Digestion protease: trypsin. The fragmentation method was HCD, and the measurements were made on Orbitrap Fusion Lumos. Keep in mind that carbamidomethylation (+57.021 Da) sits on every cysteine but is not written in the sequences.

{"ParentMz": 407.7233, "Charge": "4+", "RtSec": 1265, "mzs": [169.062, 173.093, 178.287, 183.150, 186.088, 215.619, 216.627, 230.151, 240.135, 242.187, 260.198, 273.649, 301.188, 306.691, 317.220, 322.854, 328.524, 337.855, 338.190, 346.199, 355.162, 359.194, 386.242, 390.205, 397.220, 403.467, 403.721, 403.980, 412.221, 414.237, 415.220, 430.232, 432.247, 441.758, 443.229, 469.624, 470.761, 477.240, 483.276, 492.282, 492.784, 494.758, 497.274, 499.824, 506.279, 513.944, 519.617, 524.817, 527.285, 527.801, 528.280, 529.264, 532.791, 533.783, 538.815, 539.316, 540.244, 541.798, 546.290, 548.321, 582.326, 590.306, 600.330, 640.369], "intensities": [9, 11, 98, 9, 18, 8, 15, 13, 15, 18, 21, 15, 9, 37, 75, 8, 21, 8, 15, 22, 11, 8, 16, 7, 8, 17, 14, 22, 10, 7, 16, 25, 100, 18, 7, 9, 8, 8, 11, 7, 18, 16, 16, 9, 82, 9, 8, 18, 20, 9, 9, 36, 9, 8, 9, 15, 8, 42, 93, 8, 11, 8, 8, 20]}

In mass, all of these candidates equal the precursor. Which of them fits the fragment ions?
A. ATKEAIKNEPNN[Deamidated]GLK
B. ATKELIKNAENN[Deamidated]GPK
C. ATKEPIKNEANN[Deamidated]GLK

Choice C (ATKEPIKNEANN[Deamidated]GLK). b and y ions matched in the spectrum: 13 for A, 6 for B and 18 for C.

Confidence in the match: 99%
Peaks accounted for: 260.198 -> y2 | 317.220 -> y3 | 432.247 -> y4 | 216.627 -> y4(2+) | 546.290 -> y5 | 273.649 -> y5(2+) | 494.758 -> y9(2+) | 519.617 -> y14(3+) | 173.093 -> b2 | 301.188 -> b3 | 430.232 -> b4 | 215.619 -> b4(2+) | 527.285 -> b5 | 640.369 -> b6 | 441.758 -> b8(2+) | 506.279 -> b9(2+) | 337.855 -> b9(3+) | 541.798 -> b10(2+) | 242.187 -> y2-18 | 414.237 -> y4-18 | 415.220 -> y4-17 | 529.264 -> y5-17 | 412.221 -> b4-18 | 497.274 -> b9-18(2+) | 532.791 -> b10-18(2+) | 590.306 -> b11-17(2+) | 403.467 -> prec-17(4+) | 186.088 -> internal AN | 230.151 -> internal TK | 359.194 -> internal TKE | 443.229 -> internal KNEA | 582.326 -> internal PIKNE | 403.721 -> prec-17(4+)+i